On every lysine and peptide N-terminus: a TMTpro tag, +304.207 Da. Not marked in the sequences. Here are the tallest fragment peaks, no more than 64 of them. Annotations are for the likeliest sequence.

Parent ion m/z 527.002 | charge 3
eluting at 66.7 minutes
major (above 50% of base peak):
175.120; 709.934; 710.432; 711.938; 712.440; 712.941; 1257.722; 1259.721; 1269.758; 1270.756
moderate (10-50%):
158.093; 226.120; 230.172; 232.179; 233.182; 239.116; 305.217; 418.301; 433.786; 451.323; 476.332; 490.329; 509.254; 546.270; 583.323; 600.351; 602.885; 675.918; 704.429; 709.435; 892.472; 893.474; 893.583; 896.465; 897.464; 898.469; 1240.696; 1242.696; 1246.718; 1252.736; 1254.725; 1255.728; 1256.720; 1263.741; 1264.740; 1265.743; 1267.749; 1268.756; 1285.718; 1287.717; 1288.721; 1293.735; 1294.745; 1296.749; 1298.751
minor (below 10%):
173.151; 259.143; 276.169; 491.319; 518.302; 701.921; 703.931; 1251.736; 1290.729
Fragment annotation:
175.12 → y1 +R
276.17 → y2 +T
600.35 → y5 +PQV
433.79 → b2(2+) +EK
490.33 → b3(2+) +L
602.89 → b5(2+) +PQ
158.09 → y1-NH3
259.14 → y2-NH3
583.32 → y5-NH3
305.22 → whole tag
Best match: EKLPQVTR (90%)
PTMs: only the fixed ones | Molecular formula: C58[13C]14H125N15[15N]4O19 | Calculated mass: 1577.9750 Da | From protein: Actin-like protein 6A (Actl6a, Q9Z2N8) | Position in protein: 241-248 | Protein's organism: Mus musculus | Observed mass: 1577.984 Da | Residues the ladder does not order: E1-K2, P4-Q5

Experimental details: Sample origin: Mus musculus. Sample conditions: run type: fraction series; material: hippocampus; fraction: 1. Protease used: trypsin. Acquisition: HCD on Orbitrap Exploris 480.